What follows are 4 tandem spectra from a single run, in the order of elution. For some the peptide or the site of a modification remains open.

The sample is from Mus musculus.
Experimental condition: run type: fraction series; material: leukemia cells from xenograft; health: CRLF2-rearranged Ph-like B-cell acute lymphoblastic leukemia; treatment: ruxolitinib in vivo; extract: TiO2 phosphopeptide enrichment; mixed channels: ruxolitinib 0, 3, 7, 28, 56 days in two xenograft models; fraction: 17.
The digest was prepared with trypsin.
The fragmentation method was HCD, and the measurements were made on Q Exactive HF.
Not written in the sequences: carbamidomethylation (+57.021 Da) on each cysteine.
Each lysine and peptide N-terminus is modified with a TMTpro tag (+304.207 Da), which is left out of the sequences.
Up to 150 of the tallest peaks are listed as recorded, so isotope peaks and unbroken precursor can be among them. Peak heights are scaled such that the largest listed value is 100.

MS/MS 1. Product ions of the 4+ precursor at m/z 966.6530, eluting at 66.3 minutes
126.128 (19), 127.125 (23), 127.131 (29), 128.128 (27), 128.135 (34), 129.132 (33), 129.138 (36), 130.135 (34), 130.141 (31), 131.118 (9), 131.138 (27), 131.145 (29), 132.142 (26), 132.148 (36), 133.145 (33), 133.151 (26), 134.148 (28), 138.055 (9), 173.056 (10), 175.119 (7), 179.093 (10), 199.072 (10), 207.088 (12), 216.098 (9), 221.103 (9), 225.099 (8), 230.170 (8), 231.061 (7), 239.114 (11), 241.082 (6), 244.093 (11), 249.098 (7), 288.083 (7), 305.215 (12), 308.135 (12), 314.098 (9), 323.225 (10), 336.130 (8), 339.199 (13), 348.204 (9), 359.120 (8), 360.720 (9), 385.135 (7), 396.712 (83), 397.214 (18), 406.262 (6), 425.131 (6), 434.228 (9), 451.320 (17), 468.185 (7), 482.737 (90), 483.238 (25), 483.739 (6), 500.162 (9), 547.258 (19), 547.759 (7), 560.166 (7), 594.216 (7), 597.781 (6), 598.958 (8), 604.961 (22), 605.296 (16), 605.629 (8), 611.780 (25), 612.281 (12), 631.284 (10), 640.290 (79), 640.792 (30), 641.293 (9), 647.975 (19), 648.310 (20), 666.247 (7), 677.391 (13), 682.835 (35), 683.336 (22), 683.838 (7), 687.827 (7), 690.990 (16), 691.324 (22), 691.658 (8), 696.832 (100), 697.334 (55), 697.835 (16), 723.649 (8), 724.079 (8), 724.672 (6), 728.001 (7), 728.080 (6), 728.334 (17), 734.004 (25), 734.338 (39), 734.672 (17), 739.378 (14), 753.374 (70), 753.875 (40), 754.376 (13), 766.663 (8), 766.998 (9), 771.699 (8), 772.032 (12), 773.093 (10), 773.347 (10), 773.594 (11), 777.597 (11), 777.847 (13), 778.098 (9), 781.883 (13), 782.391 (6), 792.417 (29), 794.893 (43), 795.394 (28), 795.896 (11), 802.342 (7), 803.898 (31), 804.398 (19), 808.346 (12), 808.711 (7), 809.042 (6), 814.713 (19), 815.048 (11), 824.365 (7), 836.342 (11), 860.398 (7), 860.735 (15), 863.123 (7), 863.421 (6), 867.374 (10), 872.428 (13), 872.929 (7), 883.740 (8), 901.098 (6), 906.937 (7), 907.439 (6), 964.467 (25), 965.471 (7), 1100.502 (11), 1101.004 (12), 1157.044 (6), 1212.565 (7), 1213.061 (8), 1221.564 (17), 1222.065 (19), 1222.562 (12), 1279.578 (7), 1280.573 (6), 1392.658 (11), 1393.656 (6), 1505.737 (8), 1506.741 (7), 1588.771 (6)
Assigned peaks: 126.128 reporter ion, 127.125 reporter ion, 127.131 reporter ion, 128.128 reporter ion, 128.135 reporter ion, 129.132 reporter ion, 129.138 reporter ion, 130.135 reporter ion, 130.141 reporter ion, 131.138 reporter ion, 131.145 reporter ion, 132.142 reporter ion, 132.148 reporter ion, 133.145 reporter ion, 133.151 reporter ion, 134.148 reporter ion, 305.215 intact tag, 451.320 y1
First choice: DS(ph)SCENTCGNGFYNRQGTCVACDQSCK
Match probability: 0.30

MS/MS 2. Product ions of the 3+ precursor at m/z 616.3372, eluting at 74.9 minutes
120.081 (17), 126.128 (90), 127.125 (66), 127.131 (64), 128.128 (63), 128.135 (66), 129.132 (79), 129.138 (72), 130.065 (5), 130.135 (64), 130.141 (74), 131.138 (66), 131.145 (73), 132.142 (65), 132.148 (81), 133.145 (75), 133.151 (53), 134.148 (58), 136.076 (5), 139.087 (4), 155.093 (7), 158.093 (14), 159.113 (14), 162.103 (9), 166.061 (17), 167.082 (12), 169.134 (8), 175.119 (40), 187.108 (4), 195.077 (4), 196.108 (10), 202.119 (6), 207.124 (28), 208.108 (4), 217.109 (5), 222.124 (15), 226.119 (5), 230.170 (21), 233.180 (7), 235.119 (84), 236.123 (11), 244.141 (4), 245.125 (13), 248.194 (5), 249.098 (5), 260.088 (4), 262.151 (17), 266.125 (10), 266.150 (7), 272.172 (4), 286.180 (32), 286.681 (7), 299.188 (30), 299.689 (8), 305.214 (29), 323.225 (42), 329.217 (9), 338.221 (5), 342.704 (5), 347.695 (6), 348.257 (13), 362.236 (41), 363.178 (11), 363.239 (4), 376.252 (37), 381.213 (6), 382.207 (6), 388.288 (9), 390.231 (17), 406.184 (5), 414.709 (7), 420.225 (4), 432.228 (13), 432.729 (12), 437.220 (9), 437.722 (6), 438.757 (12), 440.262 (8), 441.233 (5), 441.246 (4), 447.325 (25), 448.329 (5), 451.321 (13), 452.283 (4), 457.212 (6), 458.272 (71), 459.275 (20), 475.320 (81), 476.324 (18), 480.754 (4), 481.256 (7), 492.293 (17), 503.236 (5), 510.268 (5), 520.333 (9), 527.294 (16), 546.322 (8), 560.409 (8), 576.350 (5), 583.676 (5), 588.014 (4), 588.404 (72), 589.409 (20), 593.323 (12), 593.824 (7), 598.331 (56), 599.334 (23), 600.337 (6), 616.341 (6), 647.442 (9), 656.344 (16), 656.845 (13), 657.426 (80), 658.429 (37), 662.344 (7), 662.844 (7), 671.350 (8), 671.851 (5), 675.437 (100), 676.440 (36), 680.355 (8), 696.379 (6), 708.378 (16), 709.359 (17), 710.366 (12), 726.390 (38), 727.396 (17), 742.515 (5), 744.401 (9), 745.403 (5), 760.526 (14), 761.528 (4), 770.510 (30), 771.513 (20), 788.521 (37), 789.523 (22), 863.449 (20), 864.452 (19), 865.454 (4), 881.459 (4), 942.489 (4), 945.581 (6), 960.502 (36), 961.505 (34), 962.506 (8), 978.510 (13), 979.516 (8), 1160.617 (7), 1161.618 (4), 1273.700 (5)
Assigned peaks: 126.128 reporter ion, 127.125 reporter ion, 127.131 reporter ion, 128.128 reporter ion, 128.135 reporter ion, 129.132 reporter ion, 129.138 reporter ion, 130.135 reporter ion, 130.141 reporter ion, 131.138 reporter ion, 131.145 reporter ion, 132.142 reporter ion, 132.148 reporter ion, 133.145 reporter ion, 133.151 reporter ion, 134.148 reporter ion, 158.093 y1-NH3, 159.113 int(VS-CO), 175.119 y1, 187.108 int(VS), 207.124 int(PH-CO), 235.119 int(PH), 236.123 int(PH) M+1, 244.141 y2-H2O, 245.125 y2-NH3, 262.151 y2, 266.125 int(HQ), 305.214 intact tag, 362.236 b1, 363.178 int(PHQ), 363.239 b1 M+1, 432.228 y8-H3PO4 2+, 432.729 y8-H3PO4 2+ M+1, 440.262 y4-H2O, 441.246 y4-NH3, 447.325 a2, 448.329 a2 M+1, 458.272 y4, 459.275 y4 M+1, 475.320 b2, 476.324 b2 M+1, 480.754 y9-H3PO4 2+, 481.256 y9-H3PO4 2+ M+1, 527.294 y5-H3PO4, 560.409 a3, 588.404 b3, 589.409 b3 M+1, 598.331 y6-H3PO4, 599.334 y6-H3PO4 M+1, 600.337 y6-H3PO4 M+2, 647.442 a4, 657.426 b4-H2O, 658.429 b4-H2O M+1, 675.437 b4, 676.440 b4 M+1, 726.390 y7-H3PO4, 727.396 y7-H3PO4 M+1, 760.526 a5, 761.528 a5 M+1, 770.510 b5-H2O, 771.513 b5-H2O M+1, 788.521 b5, 789.523 b5 M+1, 863.449 y8-H3PO4, 864.452 y8-H3PO4 M+1, 865.454 y8-H3PO4 M+2, 960.502 y9-H3PO4, 961.505 y9-H3PO4 M+1, 962.506 y9-H3PO4 M+2, 1160.617 y11-H3PO4, 1161.618 y11-H3PO4 M+1, 1273.700 y12-H3PO4
First choice: GILSLPHQAS(ph)PVSR as its M+1 isotope
Match probability: 0.99

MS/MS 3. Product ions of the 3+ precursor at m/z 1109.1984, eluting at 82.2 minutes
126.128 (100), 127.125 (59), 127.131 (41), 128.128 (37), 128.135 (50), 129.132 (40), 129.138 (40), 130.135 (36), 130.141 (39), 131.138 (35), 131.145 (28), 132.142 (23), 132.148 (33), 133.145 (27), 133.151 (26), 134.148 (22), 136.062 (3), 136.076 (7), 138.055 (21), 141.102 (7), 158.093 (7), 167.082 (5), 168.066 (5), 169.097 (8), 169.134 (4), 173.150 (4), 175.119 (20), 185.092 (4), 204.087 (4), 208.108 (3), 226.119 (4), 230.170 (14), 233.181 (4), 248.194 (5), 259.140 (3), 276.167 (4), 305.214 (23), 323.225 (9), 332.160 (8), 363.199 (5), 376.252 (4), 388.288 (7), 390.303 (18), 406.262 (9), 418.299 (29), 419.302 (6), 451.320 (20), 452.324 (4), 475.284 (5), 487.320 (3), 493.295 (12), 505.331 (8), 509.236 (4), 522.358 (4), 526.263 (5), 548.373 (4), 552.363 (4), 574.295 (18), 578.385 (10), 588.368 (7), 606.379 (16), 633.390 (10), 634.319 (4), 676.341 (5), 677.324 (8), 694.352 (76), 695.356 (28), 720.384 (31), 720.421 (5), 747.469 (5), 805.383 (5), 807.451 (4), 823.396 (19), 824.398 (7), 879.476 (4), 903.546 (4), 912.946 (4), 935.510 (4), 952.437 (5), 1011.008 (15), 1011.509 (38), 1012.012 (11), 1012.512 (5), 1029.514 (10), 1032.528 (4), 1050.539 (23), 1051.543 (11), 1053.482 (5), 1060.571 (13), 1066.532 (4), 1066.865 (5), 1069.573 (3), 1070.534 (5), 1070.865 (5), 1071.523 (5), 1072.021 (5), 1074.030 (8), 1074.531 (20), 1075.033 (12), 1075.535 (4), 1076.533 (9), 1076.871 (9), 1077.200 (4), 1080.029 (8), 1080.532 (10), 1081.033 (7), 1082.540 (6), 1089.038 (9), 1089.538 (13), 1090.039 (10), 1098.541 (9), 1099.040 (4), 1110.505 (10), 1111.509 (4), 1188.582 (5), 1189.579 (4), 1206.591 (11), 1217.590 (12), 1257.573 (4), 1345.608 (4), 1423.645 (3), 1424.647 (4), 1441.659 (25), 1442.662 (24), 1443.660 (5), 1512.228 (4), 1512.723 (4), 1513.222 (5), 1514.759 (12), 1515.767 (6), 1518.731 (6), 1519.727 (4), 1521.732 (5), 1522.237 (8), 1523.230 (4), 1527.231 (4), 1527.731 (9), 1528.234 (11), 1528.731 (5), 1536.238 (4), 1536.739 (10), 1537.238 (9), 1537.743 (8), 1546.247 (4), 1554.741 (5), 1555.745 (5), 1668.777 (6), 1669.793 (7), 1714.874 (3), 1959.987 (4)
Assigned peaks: 126.128 reporter ion, 127.125 reporter ion, 127.131 reporter ion, 128.128 reporter ion, 128.135 reporter ion, 129.132 reporter ion, 129.138 reporter ion, 130.135 reporter ion, 130.141 reporter ion, 131.138 reporter ion, 131.145 reporter ion, 132.142 reporter ion, 132.148 reporter ion, 133.145 reporter ion, 133.151 reporter ion, 134.148 reporter ion, 136.076 imm(Y), 141.102 int(PA-CO), 158.093 y1-NH3, 167.082 int(PS-H2O), 169.097 int(PA), 175.119 y1, 185.092 int(PS), 259.140 y2-NH3, 276.167 y2, 305.214 intact tag, 332.160 int(PSF), 363.199 y3, 390.303 a1, 418.299 b1, 419.302 b1 M+1, 487.320 b2-H2O, 505.331 b2, 509.236 y4-NH3, 526.263 y4, 633.390 b3, 676.341 y6-H2O, 677.324 y6-NH3, 694.352 y6, 695.356 y6 M+1, 720.421 b4, 805.383 y7-H2O, 807.451 b5, 823.396 y7, 824.398 y7 M+1, 912.946 y16 2+, 935.510 b6, 952.437 y8, 1011.008 y18 2+, 1011.509 y18 2+ M+1, 1012.012 y18 2+ M+2, 1012.512 y18 2+ M+3, 1032.528 b7-H2O, 1050.539 b7, 1051.543 b7 M+1, 1053.482 y9, 1089.038 y20-H3PO4 2+, 1089.538 y20-H3PO4 2+ M+1, 1090.039 y20-H3PO4 2+ M+2, 1206.591 b9-H3PO4, 1257.573 y11, 1423.645 y13-H2O, 1424.647 y13-H2O M+1, 1441.659 y13, 1442.662 y13 M+1, 1443.660 y13 M+2, 1536.739 y14-H2O, 1537.743 y14-H2O M+1, 1554.741 y14, 1555.745 y14 M+1, 1668.777 y15, 1669.793 y15 M+1
First choice: LSQSSQDSS(ph)PVRNLPSFGTEEPAYSTR as its M+1 isotope
Match probability: 0.85
Alternative assignments: LSQSSQDS(ph)SPVRNLPSFGTEEPAYSTR as its M+1 isotope, probability 0.10
The site of the modification is ambiguous.

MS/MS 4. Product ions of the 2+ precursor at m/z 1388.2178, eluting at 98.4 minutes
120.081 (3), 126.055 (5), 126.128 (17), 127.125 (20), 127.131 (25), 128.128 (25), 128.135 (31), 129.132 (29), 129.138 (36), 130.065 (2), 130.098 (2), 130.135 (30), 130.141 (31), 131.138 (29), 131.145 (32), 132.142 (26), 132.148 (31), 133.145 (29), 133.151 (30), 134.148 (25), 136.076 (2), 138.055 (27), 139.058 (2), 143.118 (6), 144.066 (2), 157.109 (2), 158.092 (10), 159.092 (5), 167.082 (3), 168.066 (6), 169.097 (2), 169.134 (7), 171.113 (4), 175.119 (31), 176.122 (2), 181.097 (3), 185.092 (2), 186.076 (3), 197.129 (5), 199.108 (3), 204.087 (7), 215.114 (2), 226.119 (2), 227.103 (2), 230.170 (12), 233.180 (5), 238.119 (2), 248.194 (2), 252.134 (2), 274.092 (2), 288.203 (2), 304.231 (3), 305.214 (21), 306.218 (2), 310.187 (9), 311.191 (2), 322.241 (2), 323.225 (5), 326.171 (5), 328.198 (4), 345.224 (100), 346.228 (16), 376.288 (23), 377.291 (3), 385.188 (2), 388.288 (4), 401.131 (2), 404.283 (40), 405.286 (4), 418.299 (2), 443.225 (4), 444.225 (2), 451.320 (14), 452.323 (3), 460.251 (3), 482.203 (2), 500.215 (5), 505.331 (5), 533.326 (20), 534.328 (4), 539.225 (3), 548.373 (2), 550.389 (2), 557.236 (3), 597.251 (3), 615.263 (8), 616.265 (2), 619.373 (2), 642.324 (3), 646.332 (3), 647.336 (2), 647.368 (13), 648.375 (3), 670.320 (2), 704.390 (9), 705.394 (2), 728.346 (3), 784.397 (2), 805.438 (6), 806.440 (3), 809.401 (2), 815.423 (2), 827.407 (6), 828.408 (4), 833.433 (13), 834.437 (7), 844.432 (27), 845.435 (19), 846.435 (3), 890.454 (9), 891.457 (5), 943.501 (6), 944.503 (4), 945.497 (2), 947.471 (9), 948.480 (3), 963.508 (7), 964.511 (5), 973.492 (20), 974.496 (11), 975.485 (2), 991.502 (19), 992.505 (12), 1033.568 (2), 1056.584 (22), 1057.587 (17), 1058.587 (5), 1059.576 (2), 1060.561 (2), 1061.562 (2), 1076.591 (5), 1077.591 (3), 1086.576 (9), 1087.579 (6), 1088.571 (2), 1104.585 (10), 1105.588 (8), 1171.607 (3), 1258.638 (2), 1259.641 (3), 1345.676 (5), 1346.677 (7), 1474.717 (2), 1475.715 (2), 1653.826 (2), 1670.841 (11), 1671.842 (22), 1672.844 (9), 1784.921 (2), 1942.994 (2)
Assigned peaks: 126.128 reporter ion, 127.125 reporter ion, 127.131 reporter ion, 128.128 reporter ion, 128.135 reporter ion, 129.132 reporter ion, 129.138 reporter ion, 130.135 reporter ion, 130.141 reporter ion, 131.138 reporter ion, 131.145 reporter ion, 132.142 reporter ion, 132.148 reporter ion, 133.145 reporter ion, 133.151 reporter ion, 134.148 reporter ion, 143.118 int(GI-CO), 157.109 y1-H2O, 158.092 y1-NH3, 159.092 imm(W), 169.134 int(PV-CO), 171.113 int(GI), 175.119 y1, 176.122 y1 M+1, 181.097 int(PT-H2O), 197.129 int(PV), 199.108 int(PT), 288.203 y2, 305.214 intact tag, 306.218 intact tag M+1, 326.171 int(PVE), 328.198 y3-NH3, 345.224 y3, 346.228 y3 M+1, 376.288 a1, 377.291 a1 M+1, 385.188 int(PTW), 404.283 b1, 405.286 b1 M+1, 443.225 y4-NH3, 444.225 y4-NH3 M+1, 460.251 y4, 500.215 int(PTWD), 505.331 a2, 533.326 b2, 534.328 b2 M+1, 557.236 int(PTWDG), 615.263 int(PVESSD), 616.265 int(PVESSD) M+1, 619.373 a3, 646.332 y5, 647.336 y5 M+1, 647.368 b3, 648.375 b3 M+1, 670.320 int(PTWDGI), 704.390 b4, 705.394 b4 M+1, 805.438 a5, 806.440 a5 M+1, 815.423 b5-H2O, 827.407 y7-NH3, 828.408 y7-NH3 M+1, 833.433 b5, 834.437 b5 M+1, 844.432 y7, 845.435 y7 M+1, 846.435 y7 M+2, 890.454 b6, 891.457 b6 M+1, 943.501 y8, 944.503 y8 M+1, 963.508 a7, 964.511 a7 M+1, 973.492 b7-H2O, 974.496 b7-H2O M+1, 991.502 b7, 992.505 b7 M+1, 1056.584 y9, 1057.587 y9 M+1, 1058.587 y9 M+2, 1076.591 a8, 1077.591 a8 M+1, 1086.576 b8-H2O, 1087.579 b8-H2O M+1, 1104.585 b8, 1105.588 b8 M+1, 1171.607 y10, 1258.638 y11, 1259.641 y11 M+1, 1345.676 y12, 1346.677 y12 M+1, 1474.717 y13, 1475.715 y13 M+1, 1653.826 y15-NH3, 1670.841 y15, 1671.842 y15 M+1, 1672.844 y15 M+2
First choice: VENGEGTIPVESSDIVPTWDGIR as its M+1 isotope
Match probability: 0.99